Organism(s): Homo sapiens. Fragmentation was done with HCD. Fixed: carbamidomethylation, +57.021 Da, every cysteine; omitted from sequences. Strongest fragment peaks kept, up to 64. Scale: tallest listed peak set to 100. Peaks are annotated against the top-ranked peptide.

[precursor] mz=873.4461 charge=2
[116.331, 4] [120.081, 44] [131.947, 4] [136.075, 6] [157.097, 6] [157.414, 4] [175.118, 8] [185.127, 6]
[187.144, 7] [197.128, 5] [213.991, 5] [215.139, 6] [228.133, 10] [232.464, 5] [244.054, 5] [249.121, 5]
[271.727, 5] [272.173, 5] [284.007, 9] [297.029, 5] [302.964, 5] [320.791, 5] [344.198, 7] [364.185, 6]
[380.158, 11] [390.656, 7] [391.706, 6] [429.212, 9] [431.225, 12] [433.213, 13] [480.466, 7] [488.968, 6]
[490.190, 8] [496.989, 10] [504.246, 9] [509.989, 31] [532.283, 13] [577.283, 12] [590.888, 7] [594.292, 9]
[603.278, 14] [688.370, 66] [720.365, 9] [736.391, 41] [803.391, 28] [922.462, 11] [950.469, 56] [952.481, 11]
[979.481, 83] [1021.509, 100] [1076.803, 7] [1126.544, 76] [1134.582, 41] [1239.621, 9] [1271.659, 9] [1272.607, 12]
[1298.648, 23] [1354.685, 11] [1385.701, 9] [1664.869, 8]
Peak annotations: 175.118 -> y1 +R, 433.213 -> y5, 532.283 -> y6 +V, 688.370 -> y8 +GV, 803.391 -> y9 +D, 950.469 -> y10 +F, 1021.509 -> y11 +A, 1134.582 -> y12 +I, 215.139 -> b2 +LT, 197.128 -> b2-H2O, 344.198 -> b3-H2O, 431.225 -> b4-H2O, 594.292 -> b5-H2O, 187.144 -> a2, 157.097 -> internal GV, 185.127 -> internal IA, 249.121 -> internal TF, 364.185 -> internal SYI, 120.081 -> imm F, 136.075 -> imm Y
Proposed sequence: LTFSYIAFDGVVGSGGR
Reliability: near certain
Chemical formula: C80H120N20O24; Mass error: -0.5 ppm; Order not fixed by the main ion series: L1-T2, F3-Y5, G10-V11, G13-G16